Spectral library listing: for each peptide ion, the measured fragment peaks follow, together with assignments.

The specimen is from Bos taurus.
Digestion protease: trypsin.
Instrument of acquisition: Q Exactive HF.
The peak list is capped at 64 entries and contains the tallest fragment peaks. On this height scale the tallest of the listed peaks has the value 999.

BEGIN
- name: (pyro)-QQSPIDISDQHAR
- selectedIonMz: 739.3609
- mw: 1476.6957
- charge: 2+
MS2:
713.333 : 999 y6
941.437 : 888 y8
326.171 : 839 PID internal
576.291 : 653 y10 2+
826.423 : 519 y7
183.150 : 465
303.579 : 347
940.369 : 319
511.266 : 299 y4
303.544 : 280
147.113 : 270
942.428 : 268
129.102 : 261
509.273 : 257
175.120 : 252 y1
626.298 : 247 y5
246.157 : 244 y2
424.183 : 238 b4
567.294 : 228 y10-H2O 2+
785.435 : 224
572.658 : 214
1385.551 : 195
411.256 : 181
END
Est. probability: 90%